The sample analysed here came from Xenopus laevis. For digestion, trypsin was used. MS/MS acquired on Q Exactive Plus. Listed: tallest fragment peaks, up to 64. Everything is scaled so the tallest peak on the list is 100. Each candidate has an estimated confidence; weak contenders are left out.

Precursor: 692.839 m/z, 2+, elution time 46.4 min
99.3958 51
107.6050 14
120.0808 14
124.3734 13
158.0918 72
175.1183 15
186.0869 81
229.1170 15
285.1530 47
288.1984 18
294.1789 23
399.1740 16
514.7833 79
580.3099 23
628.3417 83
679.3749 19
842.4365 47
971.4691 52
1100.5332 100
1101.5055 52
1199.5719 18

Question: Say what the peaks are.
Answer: [(175.1183, "y1"), (288.1984, "y2"), (580.3099, "y4"), (679.3749, "y5"), (842.4365, "y6"), (971.4691, "y7"), (1100.5332, "y8"), (1199.5719, "y9"), (186.0869, "b2"), (285.1530, "b3"), (158.0918, "a2"), (229.1170, "int VE")]

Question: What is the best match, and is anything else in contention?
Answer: {"NAVEEYVYEIR": "99%"}

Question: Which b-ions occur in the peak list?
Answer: b2 and b3.

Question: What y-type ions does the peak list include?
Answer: y1, y2, y4, y5, y6, y7, y8 and y9.